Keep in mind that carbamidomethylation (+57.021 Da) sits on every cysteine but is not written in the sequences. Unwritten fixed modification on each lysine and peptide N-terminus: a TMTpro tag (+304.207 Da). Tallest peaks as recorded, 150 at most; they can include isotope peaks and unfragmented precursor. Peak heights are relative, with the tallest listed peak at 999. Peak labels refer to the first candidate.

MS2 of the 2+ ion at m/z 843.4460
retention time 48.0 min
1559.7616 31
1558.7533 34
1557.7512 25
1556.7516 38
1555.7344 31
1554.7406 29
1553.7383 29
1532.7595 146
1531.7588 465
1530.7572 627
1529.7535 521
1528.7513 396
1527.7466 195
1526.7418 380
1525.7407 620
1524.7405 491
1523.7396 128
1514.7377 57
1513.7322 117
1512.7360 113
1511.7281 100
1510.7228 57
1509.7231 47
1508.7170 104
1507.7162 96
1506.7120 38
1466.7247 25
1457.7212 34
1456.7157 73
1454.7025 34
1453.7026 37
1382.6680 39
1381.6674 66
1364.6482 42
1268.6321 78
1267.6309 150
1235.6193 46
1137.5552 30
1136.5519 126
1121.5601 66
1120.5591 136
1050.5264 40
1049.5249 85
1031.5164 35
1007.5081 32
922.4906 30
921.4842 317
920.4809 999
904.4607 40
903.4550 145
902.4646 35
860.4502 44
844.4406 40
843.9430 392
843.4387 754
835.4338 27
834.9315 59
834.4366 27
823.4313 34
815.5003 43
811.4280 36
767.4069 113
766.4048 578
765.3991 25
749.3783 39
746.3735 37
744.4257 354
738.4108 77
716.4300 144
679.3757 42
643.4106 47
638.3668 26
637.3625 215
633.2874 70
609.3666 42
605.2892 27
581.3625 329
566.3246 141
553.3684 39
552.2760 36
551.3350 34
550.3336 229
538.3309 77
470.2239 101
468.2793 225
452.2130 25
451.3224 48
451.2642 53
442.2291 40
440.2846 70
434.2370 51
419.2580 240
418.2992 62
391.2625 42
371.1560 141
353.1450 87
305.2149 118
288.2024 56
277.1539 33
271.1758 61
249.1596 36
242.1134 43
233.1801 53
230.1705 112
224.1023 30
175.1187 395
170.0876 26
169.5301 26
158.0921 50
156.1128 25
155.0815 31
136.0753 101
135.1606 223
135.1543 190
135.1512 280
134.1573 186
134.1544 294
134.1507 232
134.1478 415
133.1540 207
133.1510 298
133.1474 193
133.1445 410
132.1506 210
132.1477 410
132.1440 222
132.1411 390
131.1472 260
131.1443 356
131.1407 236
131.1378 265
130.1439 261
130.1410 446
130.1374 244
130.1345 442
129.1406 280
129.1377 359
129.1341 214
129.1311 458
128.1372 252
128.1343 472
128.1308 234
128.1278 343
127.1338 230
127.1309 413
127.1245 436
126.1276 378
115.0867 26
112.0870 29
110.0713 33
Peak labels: y1+ (175.1187), y2+ (288.2024), y3+ (451.2642), y4+ (550.3336), y5+ (679.3757), y7+ (823.4313), y9+ (1049.5249), y10+ (1120.5591), y11+ (1267.6309), b1+ (419.2580), b2+ (566.3246), b3+ (637.3625), b4+ (766.4048), b6+ (920.4809), b7+ (1007.5081), b8+ (1136.5519), b9+ (1235.6193), y1-NH3+ (158.0921), y2-NH3+ (271.1758), y3-NH3+ (434.2370), y9-H2O+ (1031.5164), y10-NH3++ (552.2760), b4-NH3+ (749.3783), b6-H2O+ (902.4646), b6-NH3+ (903.4550), b10-NH3+ (1381.6674), a1+ (391.2625), a2+ (538.3309), a3+ (609.3666), a4+ (738.4108), precursor-H2O++ (834.4366), precursor-NH3++ (834.9315), precursor++ (843.4387), internal PG (155.0815), internal PGS-H2O (224.1023), internal PGS (242.1134), internal YL-CO (249.1596), internal YL (277.1539), internal EPGS (371.1560), internal PGSEV (470.2239), internal PGSEVY (633.2874), R-NH3 immonium (112.0870), Y immonium (136.0753), cleaved tag (305.2149), reporter ion (126.1276), reporter ion (127.1245), reporter ion (127.1309), reporter ion (127.1338), reporter ion (128.1278), reporter ion (128.1308), reporter ion (128.1343), reporter ion (128.1372), reporter ion (129.1311), reporter ion (129.1341), reporter ion (129.1377), reporter ion (129.1406), reporter ion (130.1345), reporter ion (130.1374), reporter ion (130.1410), reporter ion (130.1439), reporter ion (131.1378), reporter ion (131.1407), reporter ion (131.1443), reporter ion (131.1472), reporter ion (132.1411), reporter ion (132.1440), reporter ion (132.1477), reporter ion (132.1506), reporter ion (133.1445), reporter ion (133.1474), reporter ion (133.1510), reporter ion (133.1540), reporter ion (134.1478), reporter ion (134.1507), reporter ion (134.1544), reporter ion (134.1573), reporter ion (135.1512), reporter ion (135.1543), reporter ion (135.1606), y4+ 13C (551.3350), b3+ 13C (638.3668), b4+ 13C (767.4069), precursor-NH3++ 13C (835.4338), precursor++ 13C (843.9430), precursor++ 13C2 (844.4406), b6-NH3+ 13C (904.4607), b6+ 13C (921.4842), b6+ 13C2 (922.4906), y9+ 13C (1050.5264), y10+ 13C (1121.5601), b8+ 13C (1137.5552), y11+ 13C (1268.6321), b10-NH3+ 13C (1382.6680)
Candidate sequences:
1. NFAEPGSEVYLR [near certain, 99%]
Protein match: Glycogen debranching enzyme (AGL, P35573)
Position in protein: 470-481
Observed mass: 1684.877 Da
Residues the ladder does not order: none

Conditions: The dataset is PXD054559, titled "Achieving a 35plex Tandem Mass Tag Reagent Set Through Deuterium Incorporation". The biological material was derived from Homo sapiens. Experimental condition: material: cells. The protease used was trypsin. Fragmentation = HCD.